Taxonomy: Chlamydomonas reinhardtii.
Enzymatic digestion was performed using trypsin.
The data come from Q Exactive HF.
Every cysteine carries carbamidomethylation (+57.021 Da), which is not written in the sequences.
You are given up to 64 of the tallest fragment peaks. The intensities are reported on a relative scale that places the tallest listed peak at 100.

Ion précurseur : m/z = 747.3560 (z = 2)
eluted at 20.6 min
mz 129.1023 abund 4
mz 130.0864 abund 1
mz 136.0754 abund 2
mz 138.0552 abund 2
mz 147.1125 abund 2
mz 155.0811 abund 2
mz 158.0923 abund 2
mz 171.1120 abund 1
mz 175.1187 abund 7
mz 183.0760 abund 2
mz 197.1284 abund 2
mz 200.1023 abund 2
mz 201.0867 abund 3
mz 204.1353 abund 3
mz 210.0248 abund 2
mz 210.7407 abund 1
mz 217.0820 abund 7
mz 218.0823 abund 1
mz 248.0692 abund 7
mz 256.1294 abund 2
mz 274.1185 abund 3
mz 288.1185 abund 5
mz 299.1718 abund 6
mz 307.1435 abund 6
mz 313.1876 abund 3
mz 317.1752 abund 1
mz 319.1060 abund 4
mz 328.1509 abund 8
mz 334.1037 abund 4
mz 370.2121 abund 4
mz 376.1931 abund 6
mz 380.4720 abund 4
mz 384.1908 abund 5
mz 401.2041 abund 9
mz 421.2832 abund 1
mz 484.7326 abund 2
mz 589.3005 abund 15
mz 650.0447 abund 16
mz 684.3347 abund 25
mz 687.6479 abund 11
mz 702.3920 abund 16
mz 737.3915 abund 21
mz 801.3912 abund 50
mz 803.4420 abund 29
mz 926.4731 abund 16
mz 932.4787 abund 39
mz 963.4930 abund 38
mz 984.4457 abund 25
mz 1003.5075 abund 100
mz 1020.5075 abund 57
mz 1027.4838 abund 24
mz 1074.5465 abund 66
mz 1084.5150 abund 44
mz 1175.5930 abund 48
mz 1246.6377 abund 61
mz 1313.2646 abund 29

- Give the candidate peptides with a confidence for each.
  SCATAAETLAAASGGR [high]

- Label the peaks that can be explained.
  158.09 y1-NH3, 175.12 y1, 183.08 internal-AE-H2O, 201.09 internal-AE, 248.07 b2, 319.11 b3, 376.19 y4, 589.30 y7, 702.39 y8, 803.44 y9, 932.48 y10, 1003.51 y11, 1074.55 y12, 1175.59 y13, 1246.64 y14

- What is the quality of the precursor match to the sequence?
  Compared with the calculated m/z (747.3543), the error amounts to +2.3 ppm.

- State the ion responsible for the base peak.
  m/z 1003.5075 represents y11, namely the last 11 residues (AETLAAASGGR), charge 1+.

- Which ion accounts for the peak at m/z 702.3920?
  The signal at m/z 702.3920 is annotated y8: the last 8 residues (LAAASGGR), charge 1+.